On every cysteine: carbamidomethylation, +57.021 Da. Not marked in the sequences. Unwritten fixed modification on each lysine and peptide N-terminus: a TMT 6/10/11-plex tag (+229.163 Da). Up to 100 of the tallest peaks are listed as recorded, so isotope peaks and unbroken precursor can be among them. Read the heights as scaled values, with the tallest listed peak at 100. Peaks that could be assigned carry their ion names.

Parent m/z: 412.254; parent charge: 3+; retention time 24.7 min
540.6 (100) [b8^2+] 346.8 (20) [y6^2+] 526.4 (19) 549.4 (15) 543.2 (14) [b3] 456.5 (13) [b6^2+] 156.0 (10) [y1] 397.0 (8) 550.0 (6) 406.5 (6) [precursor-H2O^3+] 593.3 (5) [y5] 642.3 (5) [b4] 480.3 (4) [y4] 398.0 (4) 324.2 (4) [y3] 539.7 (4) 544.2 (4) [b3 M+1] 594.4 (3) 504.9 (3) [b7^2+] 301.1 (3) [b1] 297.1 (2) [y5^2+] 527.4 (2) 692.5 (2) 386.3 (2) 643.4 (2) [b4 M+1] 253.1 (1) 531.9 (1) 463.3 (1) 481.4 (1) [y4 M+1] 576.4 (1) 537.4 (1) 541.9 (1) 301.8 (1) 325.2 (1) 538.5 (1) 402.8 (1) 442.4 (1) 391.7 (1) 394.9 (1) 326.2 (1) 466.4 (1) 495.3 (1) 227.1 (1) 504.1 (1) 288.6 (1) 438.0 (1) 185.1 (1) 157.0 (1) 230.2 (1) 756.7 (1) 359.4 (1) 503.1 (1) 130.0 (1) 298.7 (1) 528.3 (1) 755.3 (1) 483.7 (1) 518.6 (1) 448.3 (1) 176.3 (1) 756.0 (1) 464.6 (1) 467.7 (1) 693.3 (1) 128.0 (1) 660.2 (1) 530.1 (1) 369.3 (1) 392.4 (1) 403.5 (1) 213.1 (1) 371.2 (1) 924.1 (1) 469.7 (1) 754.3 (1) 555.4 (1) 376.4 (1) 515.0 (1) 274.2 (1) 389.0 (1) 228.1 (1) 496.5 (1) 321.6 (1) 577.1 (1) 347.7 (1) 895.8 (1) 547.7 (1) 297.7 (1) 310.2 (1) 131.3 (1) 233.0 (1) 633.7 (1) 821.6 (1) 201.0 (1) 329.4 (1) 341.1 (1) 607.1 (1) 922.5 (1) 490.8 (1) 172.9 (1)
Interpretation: ALEVIRPAH
Estimated probability: 99%
Runners-up: none in contention
Theoretical neutral mass: 1233.7396 Da
Share of listed intensity explained: 66%
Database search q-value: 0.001
Taxon: Mus musculus
Peptide ends: one end was not made by the enzyme
Residues whose order the peaks leave open: L2-E3

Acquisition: The study's record names Homo sapiens and Mus musculus. Conditions of this sample: material: sorted blood reticulocytes; method: TMT multiplexed, SPS-MS3 with FAIMS; fraction: BPRP fraction 07. Cleaved with trypsin. The fragments were produced by CID. The fragment scans are low resolution (about ±0.5 m/z).